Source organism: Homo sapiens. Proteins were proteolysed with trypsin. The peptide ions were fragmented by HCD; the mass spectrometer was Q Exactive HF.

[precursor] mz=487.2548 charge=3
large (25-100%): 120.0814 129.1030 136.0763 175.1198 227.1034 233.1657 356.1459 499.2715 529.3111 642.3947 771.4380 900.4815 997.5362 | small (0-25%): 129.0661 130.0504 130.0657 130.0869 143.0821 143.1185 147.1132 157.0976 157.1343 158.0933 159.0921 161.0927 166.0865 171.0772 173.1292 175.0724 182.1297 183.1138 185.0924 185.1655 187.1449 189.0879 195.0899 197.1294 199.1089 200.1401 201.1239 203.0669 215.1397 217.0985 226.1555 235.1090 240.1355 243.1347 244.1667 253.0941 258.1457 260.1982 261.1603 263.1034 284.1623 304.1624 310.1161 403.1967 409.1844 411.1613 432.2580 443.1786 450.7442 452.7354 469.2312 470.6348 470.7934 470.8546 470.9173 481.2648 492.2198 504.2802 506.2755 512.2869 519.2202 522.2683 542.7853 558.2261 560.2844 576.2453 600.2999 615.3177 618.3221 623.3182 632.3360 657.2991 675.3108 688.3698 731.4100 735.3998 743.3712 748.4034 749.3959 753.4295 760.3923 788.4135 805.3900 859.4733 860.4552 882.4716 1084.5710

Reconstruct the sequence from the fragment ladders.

A neutral mass of 1458.743 Da follows from the precursor at m/z 487.2548 with charge 3+.

Stepping through the y ions from the C-terminus, beginning from water plus a proton (19.018):
y1 175.1198: +156.1020 = R
y2 304.1624: +129.0426 = E
y3 432.2580: +128.0956 = K
y4 529.3111: +97.0531 = P
y5 642.3947: +113.0836 = L/I
y6 771.4380: +129.0433 = E
y7 900.4815: +129.0435 = E
y8 997.5362: +97.0547 = P
y9 1084.5710: +87.0348 = S
MH+ exceeds the last y ion by 375.18, corresponding to an open gap

Together the steps give [gap 375.18]SPEELPKER, with each open stretch written as its mass. Mass does not tell L from I, so L stands for either.

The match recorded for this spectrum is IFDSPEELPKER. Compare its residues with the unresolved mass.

375.18 = IFD (calculated 375.179)
Whole peptide: calculated 1458.735 Da, measured 1458.743.

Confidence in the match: near certain, 99%
Peak annotations:
m/z 529.3111: y4
m/z 120.0814: imm F
m/z 771.4380: y6
m/z 499.2715: y8²⁺
m/z 175.1198: y1
m/z 900.4815: y7
m/z 642.3947: y5
m/z 233.1657: a2
m/z 356.1459: PEE internal
m/z 227.1034: PE internal
m/z 997.5362: y8
m/z 199.1089: PE-CO internal
m/z 215.1397: EL-CO internal
m/z 263.1034: FD internal
m/z 542.7853: y9²⁺
m/z 175.0724: DS-CO internal
m/z 243.1347: EL internal
m/z 226.1555: PK internal
m/z 1084.5710: y9
m/z 235.1090: FD-CO internal
m/z 258.1457: KE internal
m/z 512.2869: y4-NH3
m/z 157.0976: SP-CO internal
m/z 469.2312: PEEL internal
m/z 443.1786: SPEE internal
m/z 304.1624: y2
m/z 158.0933: y1-NH3
m/z 432.2580: y3
m/z 882.4716: y7-H2O
m/z 261.1603: b2
m/z 600.2999: y10²⁺
m/z 203.0669: DS internal
m/z 753.4295: y6-H2O
m/z 185.0924: SP internal
m/z 240.1355: KE-H2O internal
m/z 450.7442: y7²⁺